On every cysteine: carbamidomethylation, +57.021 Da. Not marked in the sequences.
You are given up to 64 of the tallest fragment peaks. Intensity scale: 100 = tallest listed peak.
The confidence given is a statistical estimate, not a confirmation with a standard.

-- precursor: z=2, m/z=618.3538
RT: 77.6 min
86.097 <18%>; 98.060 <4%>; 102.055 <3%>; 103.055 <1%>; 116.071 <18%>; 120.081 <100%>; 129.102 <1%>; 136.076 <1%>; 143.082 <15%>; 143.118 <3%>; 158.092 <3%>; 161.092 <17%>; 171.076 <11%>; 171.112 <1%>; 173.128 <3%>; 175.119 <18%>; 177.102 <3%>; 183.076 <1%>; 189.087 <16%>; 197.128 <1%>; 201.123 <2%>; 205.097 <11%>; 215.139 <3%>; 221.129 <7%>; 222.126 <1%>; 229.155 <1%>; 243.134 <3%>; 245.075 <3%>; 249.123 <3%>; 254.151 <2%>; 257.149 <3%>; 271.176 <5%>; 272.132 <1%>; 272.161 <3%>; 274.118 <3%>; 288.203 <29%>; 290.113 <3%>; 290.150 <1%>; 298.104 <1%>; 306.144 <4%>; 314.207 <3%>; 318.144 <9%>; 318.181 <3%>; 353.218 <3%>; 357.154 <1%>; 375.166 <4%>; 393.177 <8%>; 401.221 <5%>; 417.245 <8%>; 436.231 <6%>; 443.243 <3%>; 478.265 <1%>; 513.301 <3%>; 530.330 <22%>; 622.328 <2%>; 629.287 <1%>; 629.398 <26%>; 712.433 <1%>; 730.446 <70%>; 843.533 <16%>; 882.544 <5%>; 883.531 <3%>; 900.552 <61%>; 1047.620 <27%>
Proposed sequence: STFGLTVLELR
Match confidence: 0.99
Alternatives: -
Chemical formula: C56H94N14O17
Theoretical neutral mass: 1234.6921 Da
Error: +0.7 ppm
Measured neutral mass: 1234.693 Da
Order not shown by the fragments: S1-T2
Fragment ions: 86.097 (immonium L/I); 102.055 (immonium E); 120.081 (immonium F); 143.118 (internal GL-CO); 158.092 (y1-NH3); 161.092 (a2); 171.076 (b2-H2O); 171.112 (internal GL); 173.128 (internal TV-CO); 175.119 (y1); 177.102 (internal FG-CO); 189.087 (b2); 197.128 (internal LT-H2O); 201.123 (internal TV); 205.097 (internal FG); 215.139 (internal LT); 221.129 (internal TF-CO); 243.134 (internal LE); 249.123 (internal TF); 254.151 (internal GLT-H2O); 271.176 (y2-NH3); 272.161 (internal GLT); 288.203 (y2); 306.144 (internal TFG); 314.207 (internal LTV); 318.144 (b3-H2O); 318.181 (internal FGL); 375.166 (b4-H2O); 393.177 (b4); 417.245 (y3); 513.301 (y4-NH3); 530.330 (y4); 629.398 (y5); 712.433 (y6-H2O); 730.446 (y6); 843.533 (y7); 882.544 (y8-H2O); 883.531 (y8-NH3); 900.552 (y8); 1047.620 (y9)

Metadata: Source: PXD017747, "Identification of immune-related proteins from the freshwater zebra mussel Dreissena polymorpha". Organism(s): Dreissena polymorpha. Cleaved with trypsin. Recorded on Q Exactive HF.